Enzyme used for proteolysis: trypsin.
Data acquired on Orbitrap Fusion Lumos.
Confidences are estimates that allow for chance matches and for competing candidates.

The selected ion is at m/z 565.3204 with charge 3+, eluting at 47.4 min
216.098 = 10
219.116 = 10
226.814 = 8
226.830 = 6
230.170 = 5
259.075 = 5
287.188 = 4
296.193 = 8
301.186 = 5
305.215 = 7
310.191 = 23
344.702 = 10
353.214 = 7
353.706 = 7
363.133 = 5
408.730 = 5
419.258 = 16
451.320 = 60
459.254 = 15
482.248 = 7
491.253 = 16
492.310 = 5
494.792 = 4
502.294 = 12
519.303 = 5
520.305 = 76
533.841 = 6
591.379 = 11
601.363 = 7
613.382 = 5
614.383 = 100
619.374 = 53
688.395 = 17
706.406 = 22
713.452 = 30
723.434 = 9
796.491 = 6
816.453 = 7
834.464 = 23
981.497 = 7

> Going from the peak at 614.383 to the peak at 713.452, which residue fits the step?
The difference is 99.069, which corresponds to valine (V), residue mass 99.068.

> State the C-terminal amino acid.
Lysine, K.

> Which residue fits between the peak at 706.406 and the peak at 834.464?
The residue matching the gap of 128.058 is glutamine (Q), residue mass 128.059.

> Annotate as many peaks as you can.
y1 +K[TMTpro] at 451.320; y2 +Y at 614.383; y3 +V at 713.452; b1 +[TMTpro]-N at 419.258; b2 +T at 520.305; b3 +V at 619.374; b4 +S at 706.406; b5 +Q at 834.464; b6 +M[Oxidation] at 981.497; y4-CH4SO at 796.491; b2-H2O at 502.294; b3-H2O at 601.363; b4-H2O at 688.395; b5-H2O at 816.453; a2 at 492.310; a3 at 591.379; int(SQ) at 216.098; int(SQM[Oxidation]) at 363.133; intact tag at 305.215

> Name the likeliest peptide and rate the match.
[TMTpro]-NTVSQM[Oxidation]VYK[TMTpro], probability 99%

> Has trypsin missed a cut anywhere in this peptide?
No.